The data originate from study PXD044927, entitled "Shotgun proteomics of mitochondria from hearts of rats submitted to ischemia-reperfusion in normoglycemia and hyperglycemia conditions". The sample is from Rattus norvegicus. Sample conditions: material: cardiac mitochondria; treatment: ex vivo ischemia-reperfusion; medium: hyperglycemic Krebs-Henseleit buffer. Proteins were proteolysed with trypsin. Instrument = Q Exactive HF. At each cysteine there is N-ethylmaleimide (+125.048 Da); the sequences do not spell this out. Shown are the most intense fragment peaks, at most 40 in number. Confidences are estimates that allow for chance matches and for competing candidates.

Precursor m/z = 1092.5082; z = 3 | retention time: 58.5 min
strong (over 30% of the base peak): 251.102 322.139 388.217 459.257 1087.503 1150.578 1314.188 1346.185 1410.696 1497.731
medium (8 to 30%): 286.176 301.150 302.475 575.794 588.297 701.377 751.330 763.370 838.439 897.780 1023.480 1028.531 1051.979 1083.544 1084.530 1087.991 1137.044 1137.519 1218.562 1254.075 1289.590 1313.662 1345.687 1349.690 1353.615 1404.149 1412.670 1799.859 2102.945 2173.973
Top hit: SYAFTQAAYVATSDSSQSPYPSQHLEAPGSK (confidence 99%)
Share of listed intensity explained: 72%
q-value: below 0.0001
Protein match: Dystrophin (Dmd, P11530)
Position in protein: 299-329
Organism: Rattus norvegicus
Observed mass: 3274.503 Da
Annotation:
- b2, 251.102
- internal-TQA, 301.150
- b3, 322.139
- y4, 388.217
- y5, 459.257
- y11 2+, 575.794
- y6, 588.297
- y7, 701.377
- b7-H2O, 751.330
- y8, 838.439
- y20 2+, 1051.979
- y21 2+, 1087.503
- y22 2+, 1137.044
- y11, 1150.578
- y23 2+, 1218.562
- y24 2+, 1254.075
- y25 2+, 1289.590
- y12, 1313.662
- y26 2+, 1353.615
- y27 2+, 1404.149
- y13, 1410.696
- y14, 1497.731
- y17, 1799.859
- y20, 2102.945
- y21, 2173.973